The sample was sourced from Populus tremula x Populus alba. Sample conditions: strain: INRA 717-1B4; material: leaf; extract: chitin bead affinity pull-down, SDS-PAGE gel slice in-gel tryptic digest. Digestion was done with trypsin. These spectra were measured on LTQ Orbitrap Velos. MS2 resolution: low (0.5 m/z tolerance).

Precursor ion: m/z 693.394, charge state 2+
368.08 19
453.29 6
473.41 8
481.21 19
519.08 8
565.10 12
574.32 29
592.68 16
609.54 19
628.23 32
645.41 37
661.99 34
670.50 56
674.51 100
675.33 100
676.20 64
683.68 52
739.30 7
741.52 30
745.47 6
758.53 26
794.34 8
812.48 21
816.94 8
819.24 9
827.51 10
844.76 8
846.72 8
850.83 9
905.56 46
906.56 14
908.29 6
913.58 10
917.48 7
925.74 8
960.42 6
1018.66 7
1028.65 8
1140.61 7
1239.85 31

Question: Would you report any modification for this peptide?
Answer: Yes, as follows: cyclisation to pyroglutamate on the N-terminus.

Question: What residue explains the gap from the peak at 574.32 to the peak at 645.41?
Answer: gap=71.09; residue=alanine (A); residue mass=71.04

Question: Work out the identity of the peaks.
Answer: 905.56 = y_8, 645.41 = y_6, 628.23 = b_5, 1239.85 = b_11, 741.52 = b_6 or y_7-NH3, 574.32 = y_5, 758.53 = y_7, 812.48 = b_7, 368.08 = b_3, 481.21 = b_4, 906.56 = y_8 iso1, 565.10 = y_10-H2O++, 913.58 = b_8, 794.34 = b_7-H2O, 473.41 = y_4, 1140.61 = b_10, 1018.66 = y_9

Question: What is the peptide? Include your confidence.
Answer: [-17.0265]-QQQIFLATQVVK
Confidence: 99%
Also possible: none in contention

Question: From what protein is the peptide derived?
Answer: T-complex protein 1 subunit epsilon (POPTR_008G182300, B9HLC9, Populus trichocarpa), residues 510 to 521 (other genes whose proteins hold it: 3).

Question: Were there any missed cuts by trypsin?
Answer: None present.